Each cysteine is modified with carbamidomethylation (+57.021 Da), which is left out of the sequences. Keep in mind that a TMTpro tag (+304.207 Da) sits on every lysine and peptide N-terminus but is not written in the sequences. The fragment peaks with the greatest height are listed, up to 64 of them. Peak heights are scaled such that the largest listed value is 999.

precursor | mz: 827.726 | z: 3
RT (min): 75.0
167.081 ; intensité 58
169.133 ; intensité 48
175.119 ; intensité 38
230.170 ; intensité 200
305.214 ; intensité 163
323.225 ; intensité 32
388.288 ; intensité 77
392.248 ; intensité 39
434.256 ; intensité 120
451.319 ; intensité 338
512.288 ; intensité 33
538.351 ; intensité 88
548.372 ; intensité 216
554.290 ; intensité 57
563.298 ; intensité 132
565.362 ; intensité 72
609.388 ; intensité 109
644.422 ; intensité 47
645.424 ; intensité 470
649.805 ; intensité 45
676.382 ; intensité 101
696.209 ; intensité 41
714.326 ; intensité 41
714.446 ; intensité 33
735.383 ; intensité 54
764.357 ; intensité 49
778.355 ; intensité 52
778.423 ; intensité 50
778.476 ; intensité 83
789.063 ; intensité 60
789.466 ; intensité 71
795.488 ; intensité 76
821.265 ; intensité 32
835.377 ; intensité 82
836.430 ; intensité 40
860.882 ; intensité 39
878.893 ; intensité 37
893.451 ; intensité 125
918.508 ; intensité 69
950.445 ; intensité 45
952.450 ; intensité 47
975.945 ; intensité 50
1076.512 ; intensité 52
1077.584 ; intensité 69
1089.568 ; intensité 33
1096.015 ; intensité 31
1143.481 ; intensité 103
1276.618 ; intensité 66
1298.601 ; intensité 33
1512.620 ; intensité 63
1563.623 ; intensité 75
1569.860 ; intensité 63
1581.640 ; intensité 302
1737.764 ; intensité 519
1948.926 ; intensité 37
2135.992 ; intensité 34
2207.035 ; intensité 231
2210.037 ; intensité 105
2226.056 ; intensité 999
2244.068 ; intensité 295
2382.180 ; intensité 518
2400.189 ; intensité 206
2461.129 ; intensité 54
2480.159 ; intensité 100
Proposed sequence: SGYLSS(ph)PEY(ph)PQPYPK (very low); else SGYLSS(ph)PEYPQPY(ph)PK (very low); else SGYLS(ph)SPEY(ph)PQPYPK (very low); else SGY(ph)LSS(ph)PEYPQPYPK (very low)
Positional isomers that this scan does not fully resolve.
Precursor neutral mass: 2480.156 Da
Ions assigned for the leading candidate: [(451.319, "y1"), (548.372, "y2"), (305.214, "cleaved tag"), (835.377, "y10++"), (1276.618, "y7"), (1076.512, "b7"), (392.248, "b1"), (878.893, "y11++")]

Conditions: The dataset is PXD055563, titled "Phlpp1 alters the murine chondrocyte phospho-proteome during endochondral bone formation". Organism(s): Mus musculus. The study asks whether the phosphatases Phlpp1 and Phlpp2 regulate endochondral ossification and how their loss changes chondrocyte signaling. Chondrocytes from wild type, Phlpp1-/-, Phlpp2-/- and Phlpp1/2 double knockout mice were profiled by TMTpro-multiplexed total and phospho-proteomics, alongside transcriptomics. Sample details: material: chondrocytes; extract: phosphopeptide enriched (Fe-NTA); fraction: 04. Proteolysis was carried out with trypsin. The measurements were made on Orbitrap Fusion Lumos.